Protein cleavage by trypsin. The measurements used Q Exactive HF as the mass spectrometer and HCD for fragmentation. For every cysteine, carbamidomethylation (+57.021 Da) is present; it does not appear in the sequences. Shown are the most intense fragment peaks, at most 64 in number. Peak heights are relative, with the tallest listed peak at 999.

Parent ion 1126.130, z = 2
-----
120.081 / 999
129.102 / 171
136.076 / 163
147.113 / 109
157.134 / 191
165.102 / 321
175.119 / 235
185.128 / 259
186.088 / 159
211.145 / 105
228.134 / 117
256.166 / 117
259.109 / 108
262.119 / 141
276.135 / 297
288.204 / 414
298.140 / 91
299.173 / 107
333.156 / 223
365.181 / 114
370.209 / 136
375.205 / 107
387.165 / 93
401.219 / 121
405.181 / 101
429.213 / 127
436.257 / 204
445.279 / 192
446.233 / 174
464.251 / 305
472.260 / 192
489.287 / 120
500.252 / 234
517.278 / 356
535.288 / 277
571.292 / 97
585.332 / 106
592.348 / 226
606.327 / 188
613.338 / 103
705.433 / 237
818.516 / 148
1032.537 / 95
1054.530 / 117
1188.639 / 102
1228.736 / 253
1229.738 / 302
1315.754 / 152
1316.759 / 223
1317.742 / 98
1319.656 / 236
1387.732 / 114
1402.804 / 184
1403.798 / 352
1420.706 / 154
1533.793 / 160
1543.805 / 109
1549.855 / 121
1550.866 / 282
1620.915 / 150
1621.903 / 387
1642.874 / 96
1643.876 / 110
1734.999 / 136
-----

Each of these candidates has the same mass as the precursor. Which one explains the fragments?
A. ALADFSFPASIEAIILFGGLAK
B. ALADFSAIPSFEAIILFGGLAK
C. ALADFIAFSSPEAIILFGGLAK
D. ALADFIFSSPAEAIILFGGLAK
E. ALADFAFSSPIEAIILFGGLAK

C, namely ALADFIAFSSPEAIILFGGLAK.

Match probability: 0.90
Assignments: 120.08 immonium F, 1229.74 y(12) isotope, 185.13 b(2), 1228.74 y(12), 705.43 y(7), 500.25 b(5)-H2O, 592.35 y(6), 1316.76 y(13) isotope, 445.28 y(5), 157.13 a(2), 1402.80 y(14), 129.10 y(1)-H2O, 1315.75 y(13), 1620.92 y(16), 818.52 y(8), 262.12 internal FGG, 1549.86 y(15), 256.17 b(3), 228.13 internal GGL, 147.11 y(1), 375.21 internal LFGG, 299.17 internal GGLA, 613.34 b(6)-H2O, 298.14 internal PEA